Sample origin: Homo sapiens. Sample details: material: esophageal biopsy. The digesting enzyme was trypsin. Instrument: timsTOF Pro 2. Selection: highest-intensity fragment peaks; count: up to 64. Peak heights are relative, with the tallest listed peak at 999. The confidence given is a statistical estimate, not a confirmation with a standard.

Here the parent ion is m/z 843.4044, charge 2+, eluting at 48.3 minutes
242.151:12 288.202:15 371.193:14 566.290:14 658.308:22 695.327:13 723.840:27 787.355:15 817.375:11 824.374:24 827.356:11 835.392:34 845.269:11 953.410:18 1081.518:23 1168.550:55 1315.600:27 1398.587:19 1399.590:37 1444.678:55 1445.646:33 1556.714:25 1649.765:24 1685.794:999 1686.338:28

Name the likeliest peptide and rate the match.
LQEFSKEEEYDIR [99%]

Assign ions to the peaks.
y2 288.202, y4 566.290, y5 695.327, y6 824.374, y7 953.410, y8 1081.518, y9 1168.550, y10 1315.600, y10++ 658.308, y11 1444.678, b2 242.151, b3 371.193, b11 1398.587, p 1685.794

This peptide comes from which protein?
Tripartite motif-containing protein 16-like protein (TRIM16L, Q309B1), residues 116 to 128; the same sequence is also encoded elsewhere (other genes: 1).

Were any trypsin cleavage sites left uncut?
Total missed: 1 (after K6).

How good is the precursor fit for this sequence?
We calculate m/z 843.4045, so the error is -0.1 ppm.